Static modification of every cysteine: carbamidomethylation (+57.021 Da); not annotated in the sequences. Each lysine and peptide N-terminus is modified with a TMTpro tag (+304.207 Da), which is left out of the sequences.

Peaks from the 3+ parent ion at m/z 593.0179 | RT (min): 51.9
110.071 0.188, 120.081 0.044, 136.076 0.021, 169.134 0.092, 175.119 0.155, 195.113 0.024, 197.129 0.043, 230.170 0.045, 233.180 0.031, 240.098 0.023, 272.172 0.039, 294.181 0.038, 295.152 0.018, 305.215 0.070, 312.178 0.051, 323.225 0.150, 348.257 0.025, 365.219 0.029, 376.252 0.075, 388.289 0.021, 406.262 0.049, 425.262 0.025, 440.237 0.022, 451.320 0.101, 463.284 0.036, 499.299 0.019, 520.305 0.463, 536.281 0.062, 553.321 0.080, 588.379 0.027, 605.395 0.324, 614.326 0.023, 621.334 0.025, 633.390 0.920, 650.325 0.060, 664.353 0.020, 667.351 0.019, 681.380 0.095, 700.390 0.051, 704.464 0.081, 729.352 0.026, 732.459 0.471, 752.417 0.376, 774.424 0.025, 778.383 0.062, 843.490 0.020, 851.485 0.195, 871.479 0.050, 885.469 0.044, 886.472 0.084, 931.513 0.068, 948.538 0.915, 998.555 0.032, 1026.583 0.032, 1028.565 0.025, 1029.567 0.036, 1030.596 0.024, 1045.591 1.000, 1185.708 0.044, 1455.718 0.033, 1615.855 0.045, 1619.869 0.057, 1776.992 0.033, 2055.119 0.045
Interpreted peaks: y1 +R 175.119; y2 +H 312.178; y3 +L 425.262; y4 +Q 553.321; y5 +Q 681.380; y6 +A 752.417; y7 +V 851.485; y8 +P 948.538; y9 +P 1045.591; b1 +T 406.262; b2 +G 463.284; b3 +G 520.305; b4 +I 633.390; b5 +V 732.459; y2-NH3 295.152; y5-NH3 664.353; y8-NH3 931.513; y9-NH3 1028.565; a4 605.395; a5 704.464; internal-VP-CO 169.134; internal-PP 195.113; internal-VP 197.129; internal-VPP 294.181; internal-PPVA 365.219; internal-PPVAQQ 621.334; Imm-H 110.071; tag ion 305.215
Peptide call: TGGIVPPVAQQLHR
Match probability: 0.99
Chemical formula: C73[13C]7H134N22[15N]2O21
Explained intensity: 79%
Bond coverage: 13 of 13
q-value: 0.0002
Protein match: tRNA N6-adenosine threonylcarbamoyltransferase, mitochondrial (Osgepl1, Q4V7F3)
Taxon: Rattus norvegicus
Measured neutral mass: 1776.032 Da
Residues the ladder does not order: none

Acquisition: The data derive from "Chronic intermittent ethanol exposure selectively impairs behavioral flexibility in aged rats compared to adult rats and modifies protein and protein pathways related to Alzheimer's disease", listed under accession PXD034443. Material from Rattus norvegicus was analysed. Recorded for this sample: material: hippocampus; time: aged (70 weeks old at start); tmt mix: ethanol gavage and water gavage rats; fraction: 9. Protease used: trypsin. Data acquired on Q Exactive HF.